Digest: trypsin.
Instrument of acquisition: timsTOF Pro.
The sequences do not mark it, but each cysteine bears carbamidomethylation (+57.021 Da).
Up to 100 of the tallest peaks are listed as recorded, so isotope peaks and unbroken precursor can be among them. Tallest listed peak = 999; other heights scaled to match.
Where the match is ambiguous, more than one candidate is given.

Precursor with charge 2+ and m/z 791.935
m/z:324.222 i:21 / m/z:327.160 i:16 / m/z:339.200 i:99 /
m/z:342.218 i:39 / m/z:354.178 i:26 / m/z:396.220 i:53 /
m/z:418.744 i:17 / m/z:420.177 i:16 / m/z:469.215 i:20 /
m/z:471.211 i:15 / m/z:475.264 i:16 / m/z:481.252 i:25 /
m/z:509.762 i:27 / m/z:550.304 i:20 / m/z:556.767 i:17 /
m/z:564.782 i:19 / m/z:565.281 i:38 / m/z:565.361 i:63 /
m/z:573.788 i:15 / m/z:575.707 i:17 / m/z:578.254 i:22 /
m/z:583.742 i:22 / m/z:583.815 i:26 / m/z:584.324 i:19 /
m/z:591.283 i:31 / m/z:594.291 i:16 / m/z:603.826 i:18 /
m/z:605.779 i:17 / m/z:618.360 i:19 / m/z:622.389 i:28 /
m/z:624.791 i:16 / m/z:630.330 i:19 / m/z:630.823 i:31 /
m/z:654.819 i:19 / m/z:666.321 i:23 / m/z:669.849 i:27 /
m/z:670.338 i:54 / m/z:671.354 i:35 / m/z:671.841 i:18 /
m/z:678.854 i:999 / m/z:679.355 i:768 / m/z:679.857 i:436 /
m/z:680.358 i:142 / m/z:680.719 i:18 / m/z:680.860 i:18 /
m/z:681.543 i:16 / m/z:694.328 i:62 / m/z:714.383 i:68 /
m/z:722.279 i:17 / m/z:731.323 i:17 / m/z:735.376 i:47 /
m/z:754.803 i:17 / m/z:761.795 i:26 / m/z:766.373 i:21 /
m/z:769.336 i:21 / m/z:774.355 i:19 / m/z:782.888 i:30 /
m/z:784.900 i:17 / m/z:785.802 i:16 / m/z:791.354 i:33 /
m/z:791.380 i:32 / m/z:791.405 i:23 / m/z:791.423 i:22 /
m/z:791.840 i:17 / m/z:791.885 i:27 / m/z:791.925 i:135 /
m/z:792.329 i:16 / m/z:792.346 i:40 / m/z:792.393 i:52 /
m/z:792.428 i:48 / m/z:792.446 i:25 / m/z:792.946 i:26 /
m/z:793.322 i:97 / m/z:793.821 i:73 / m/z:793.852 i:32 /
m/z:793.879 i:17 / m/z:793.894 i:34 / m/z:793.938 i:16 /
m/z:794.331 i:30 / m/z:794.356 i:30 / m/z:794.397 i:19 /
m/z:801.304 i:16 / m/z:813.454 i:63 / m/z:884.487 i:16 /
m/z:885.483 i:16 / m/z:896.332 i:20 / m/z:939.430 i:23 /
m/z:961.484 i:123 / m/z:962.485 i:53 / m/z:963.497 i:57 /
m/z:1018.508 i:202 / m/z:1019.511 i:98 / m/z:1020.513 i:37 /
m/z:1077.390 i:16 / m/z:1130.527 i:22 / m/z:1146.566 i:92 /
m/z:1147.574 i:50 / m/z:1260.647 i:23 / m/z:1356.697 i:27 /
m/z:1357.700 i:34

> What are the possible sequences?
1. IIPLQGPGLTTTESR (99%)

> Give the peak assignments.
- 324.22: b3+
- 339.20: internal PLQ
- 396.22: internal PLQG
- 481.25: y9++
- 509.76: y10++
- 564.78: y11-H2O++
- 565.28: y11-NH3++
- 565.36: b5+
- 573.79: y11++
- 622.39: b6+
- 630.33: y12++
- 669.85: y13-H2O++
- 670.34: y13-NH3++
- 678.85: y13++
- 679.36: y13++ isotope
- 679.86: y13++ 2nd isotope
- 680.36: y13++ 3rd isotope
- 694.33: y6+
- 961.48: y9+
- 962.49: y9+ isotope
- 963.50: y9+ 2nd isotope
- 1018.51: y10+
- 1019.51: y10+ isotope
- 1020.51: y10+ 2nd isotope
- 1146.57: y11+
- 1147.57: y11+ isotope
- 1356.70: y13+
- 1357.70: y13+ isotope

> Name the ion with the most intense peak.
m/z 678.854 is y13++: the last 13 residues (PLQGPGLTTTESR), charge 2+.

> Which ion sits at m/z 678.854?
The signal at m/z 678.854 is annotated y13++: the last 13 residues (PLQGPGLTTTESR), charge 2+.